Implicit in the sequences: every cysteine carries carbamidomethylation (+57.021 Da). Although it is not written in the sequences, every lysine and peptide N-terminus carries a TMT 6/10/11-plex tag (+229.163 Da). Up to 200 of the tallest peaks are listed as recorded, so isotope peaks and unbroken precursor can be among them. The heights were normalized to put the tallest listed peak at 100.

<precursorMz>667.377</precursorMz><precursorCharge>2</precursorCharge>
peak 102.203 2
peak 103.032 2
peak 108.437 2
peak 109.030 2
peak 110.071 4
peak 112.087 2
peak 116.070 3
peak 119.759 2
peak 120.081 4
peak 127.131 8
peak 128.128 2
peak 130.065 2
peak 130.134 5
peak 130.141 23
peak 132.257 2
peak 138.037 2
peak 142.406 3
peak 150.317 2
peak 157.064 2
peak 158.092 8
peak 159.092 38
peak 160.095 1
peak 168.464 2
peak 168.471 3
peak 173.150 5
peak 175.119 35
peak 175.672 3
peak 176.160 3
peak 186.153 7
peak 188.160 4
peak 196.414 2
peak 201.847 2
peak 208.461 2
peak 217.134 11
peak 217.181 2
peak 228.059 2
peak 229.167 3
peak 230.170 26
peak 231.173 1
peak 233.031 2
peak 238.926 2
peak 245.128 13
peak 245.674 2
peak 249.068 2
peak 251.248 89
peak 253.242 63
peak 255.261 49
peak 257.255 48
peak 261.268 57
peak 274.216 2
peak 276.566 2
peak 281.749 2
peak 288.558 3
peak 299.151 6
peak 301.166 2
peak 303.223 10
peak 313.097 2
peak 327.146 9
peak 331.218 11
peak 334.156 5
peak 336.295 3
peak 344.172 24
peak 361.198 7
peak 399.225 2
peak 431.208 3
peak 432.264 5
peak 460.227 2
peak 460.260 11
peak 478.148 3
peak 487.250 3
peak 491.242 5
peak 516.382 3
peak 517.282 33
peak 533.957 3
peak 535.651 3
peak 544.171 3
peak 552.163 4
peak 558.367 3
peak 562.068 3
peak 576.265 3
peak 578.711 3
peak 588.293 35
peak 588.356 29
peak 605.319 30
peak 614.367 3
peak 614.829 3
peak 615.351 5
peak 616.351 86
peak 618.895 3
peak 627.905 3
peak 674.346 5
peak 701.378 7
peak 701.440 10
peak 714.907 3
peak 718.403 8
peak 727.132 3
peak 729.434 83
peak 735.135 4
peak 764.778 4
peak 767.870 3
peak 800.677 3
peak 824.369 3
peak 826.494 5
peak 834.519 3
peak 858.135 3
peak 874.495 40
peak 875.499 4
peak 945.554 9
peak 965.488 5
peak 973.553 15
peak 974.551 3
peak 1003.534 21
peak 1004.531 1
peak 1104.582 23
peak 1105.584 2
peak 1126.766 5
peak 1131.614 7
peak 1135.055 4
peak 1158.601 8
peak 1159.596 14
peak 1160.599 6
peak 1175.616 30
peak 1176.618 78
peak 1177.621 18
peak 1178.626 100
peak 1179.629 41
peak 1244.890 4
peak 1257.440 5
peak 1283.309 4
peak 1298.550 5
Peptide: TEGVLPFWR
Match confidence: 0.99
Formula: C61[13C]4H97N14[15N]O15
Theoretical neutral mass: 1332.7393 Da
Share of listed intensity explained: 42%
Backbone bonds with an ion: 8 of 8
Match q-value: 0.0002
Protein: ADP/ATP translocase (MGAL_10B012675, A0A8B6GV47)
Location: 64-72
Residues the ladder does not order: none
Fragment ions:
m/z 175.119: y(1) +R
m/z 361.198: y(2) +W
m/z 605.319: y(4) +PF
m/z 718.403: y(5) +L
m/z 874.495: y(7) +GV
m/z 1003.534: y(8) +E
m/z 331.218: b(1) +T
m/z 460.260: b(2) +E
m/z 517.282: b(3) +G
m/z 616.351: b(4) +V
m/z 729.434: b(5) +L
m/z 826.494: b(6) +P
m/z 973.553: b(7) +F
m/z 158.092: y(1)-NH3
m/z 344.172: y(2)-NH3
m/z 491.242: y(3)-NH3
m/z 588.293: y(4)-NH3
m/z 701.378: y(5)-NH3
m/z 303.223: a(1)
m/z 432.264: a(2)
m/z 588.356: a(4)
m/z 701.440: a(5)
m/z 945.554: a(7)
m/z 399.225: int EGVL
m/z 431.208: int PFW
m/z 112.087: imm R-NH3
m/z 120.081: imm F
m/z 159.092: imm W
m/z 230.170: intact tag
m/z 127.131: reporter ion
m/z 128.128: reporter ion
m/z 130.134: reporter ion
m/z 130.141: reporter ion
m/z 160.095: imm W isotope
m/z 231.173: intact tag isotope
m/z 875.499: y(7) isotope
m/z 974.551: b(7) isotope
m/z 1004.531: y(8) isotope

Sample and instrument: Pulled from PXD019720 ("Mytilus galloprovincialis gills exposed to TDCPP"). Taxonomy: Mytilus galloprovincialis. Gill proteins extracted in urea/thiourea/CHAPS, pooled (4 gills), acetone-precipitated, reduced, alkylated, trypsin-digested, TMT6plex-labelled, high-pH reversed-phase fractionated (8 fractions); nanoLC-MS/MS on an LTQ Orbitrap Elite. Experimental condition: run type: fraction series; material: gills; mixed conditions: control, solvent control (acetone) and TDCPP 10 µg/L at 7 and 28 days; extract: high pH reversed-phase peptide fraction; fraction: fraction 7. Protease used: trypsin. MS used: LTQ Orbitrap Elite.